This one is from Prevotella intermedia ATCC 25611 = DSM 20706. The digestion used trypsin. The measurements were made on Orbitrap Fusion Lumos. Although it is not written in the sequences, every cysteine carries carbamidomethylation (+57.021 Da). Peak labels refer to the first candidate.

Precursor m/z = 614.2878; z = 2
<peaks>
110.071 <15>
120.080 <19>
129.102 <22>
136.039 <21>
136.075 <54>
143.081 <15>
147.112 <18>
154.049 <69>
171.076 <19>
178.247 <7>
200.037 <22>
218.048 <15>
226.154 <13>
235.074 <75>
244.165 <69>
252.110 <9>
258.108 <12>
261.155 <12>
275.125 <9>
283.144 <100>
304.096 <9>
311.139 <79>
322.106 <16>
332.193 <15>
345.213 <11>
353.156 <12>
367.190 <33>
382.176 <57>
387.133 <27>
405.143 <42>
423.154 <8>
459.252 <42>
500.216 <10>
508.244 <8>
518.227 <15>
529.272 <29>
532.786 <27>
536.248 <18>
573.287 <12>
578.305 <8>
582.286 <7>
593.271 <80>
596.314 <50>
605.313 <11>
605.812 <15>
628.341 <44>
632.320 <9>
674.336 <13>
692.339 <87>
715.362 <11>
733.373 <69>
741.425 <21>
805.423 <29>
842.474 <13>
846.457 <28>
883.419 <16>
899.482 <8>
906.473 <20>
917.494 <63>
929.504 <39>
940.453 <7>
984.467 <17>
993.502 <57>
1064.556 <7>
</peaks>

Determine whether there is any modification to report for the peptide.
Yes, specifically oxidation on M2 and oxidation on M9.

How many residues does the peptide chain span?
Length: 12 residues.

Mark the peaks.
147.112 -> y1 +K; 261.155 -> y2 +N; 332.193 -> y3 +A; 593.271 -> y6 +GGM[Oxidation]; 805.423 -> y8 +IV; 906.473 -> y9 +T; 993.502 -> y10 +S; 235.074 -> b2 +SM[Oxidation]; 322.106 -> b3 +S; 423.154 -> b4 +T; 129.102 -> y1-H2O; 529.272 -> y6-CH4SO; 628.341 -> y7-CH4SO; 741.425 -> y8-CH4SO; 842.474 -> y9-CH4SO; 929.504 -> y10-CH4SO; 171.076 -> b2-CH4SO; 258.108 -> b3-CH4SO; 304.096 -> b3-H2O; 405.143 -> b4-H2O; 518.227 -> b5-H2O; 582.286 -> prec-CH4SO++

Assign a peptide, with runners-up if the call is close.
SM[Oxidation]STIVGGM[Oxidation]ANK
Confidence in the match: confident, 99%
Further peaks fit a co-eluting peptide: YFAIHHNTPK (2+), giving 244.165 -> y2; 311.139 -> b2; 345.213 -> y3; 382.176 -> b3; 459.252 -> y4; 596.314 -> y5; 632.320 -> b5; 733.373 -> y6; 846.457 -> y7; 883.419 -> b7; 917.494 -> y8; 984.467 -> b8; 1064.556 -> y9